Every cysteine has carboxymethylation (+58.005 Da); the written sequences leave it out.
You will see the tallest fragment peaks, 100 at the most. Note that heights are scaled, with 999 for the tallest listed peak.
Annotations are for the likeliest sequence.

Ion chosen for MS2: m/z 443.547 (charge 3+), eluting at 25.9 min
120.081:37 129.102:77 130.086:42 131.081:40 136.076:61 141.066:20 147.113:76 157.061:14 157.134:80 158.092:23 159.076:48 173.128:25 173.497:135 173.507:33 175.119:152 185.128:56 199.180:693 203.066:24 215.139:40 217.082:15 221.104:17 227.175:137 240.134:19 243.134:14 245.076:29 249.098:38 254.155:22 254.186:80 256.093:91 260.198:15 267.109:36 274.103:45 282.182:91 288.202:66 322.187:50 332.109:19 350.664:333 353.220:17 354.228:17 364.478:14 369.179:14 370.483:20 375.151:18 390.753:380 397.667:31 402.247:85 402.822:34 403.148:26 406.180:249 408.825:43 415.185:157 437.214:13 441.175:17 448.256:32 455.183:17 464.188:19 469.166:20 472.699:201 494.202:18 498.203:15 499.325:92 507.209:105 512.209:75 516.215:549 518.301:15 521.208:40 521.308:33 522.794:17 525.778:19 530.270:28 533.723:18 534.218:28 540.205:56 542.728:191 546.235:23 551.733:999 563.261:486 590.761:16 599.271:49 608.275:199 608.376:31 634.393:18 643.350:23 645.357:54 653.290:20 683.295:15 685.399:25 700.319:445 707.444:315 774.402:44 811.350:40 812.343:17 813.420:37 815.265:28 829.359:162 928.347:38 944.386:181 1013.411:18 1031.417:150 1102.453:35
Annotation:
175.119	y(1)+ +R
288.202	y(2)+ +L
402.247	y(3)+ +N
563.261	y(4)+ +C
700.319	y(5)+ +H
350.664	y(5)++
829.359	y(6)+ +E
415.185	y(6)++
944.386	y(7)+ +D
472.699	y(7)++
1031.417	y(8)+ +S
516.215	y(8)++
1102.453	y(9)+ +A
551.733	y(9)++
608.275	y(10)++ +L
227.175	b(2)+ +LL
158.092	y(1)-NH3+
546.235	y(4)-NH3+
683.295	y(5)-NH3+
811.350	y(6)-H2O+
812.343	y(6)-NH3+
406.180	y(6)-H2O++
464.188	y(7)-NH3++
1013.411	y(8)-H2O+
507.209	y(8)-H2O++
542.728	y(9)-H2O++
599.271	y(10)-H2O++
512.209	b(9)-H2O++
199.180	a(2)+
131.081	AS-CO internal
141.066	AS-H2O internal
157.134	LA-CO internal
159.076	AS internal
185.128	LA internal
203.066	SD internal
217.082	DE-CO internal
245.076	DE internal
249.098	EH-H2O internal
256.093	ASD-H2O internal
267.109	EH internal
274.103	ASD internal
332.109	SDE internal
403.148	ASDE internal
469.166	SDEH internal
Possible peptides:
1. LLASDEHCNLR | 99%
Calculated monoisotopic mass: 1327.6190 Da; Bond coverage: 10 of 10; Order not shown by the fragments: none

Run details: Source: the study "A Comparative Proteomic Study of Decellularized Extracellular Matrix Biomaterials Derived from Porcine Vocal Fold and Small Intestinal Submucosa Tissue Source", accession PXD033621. Derived from Sus scrofa. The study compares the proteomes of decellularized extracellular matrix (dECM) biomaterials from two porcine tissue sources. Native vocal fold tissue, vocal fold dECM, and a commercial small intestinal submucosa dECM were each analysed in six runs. Experimental condition: material: vocal fold; treatment: native (not decellularized). The proteins were cleaved with trypsin. Spectra from Orbitrap Fusion.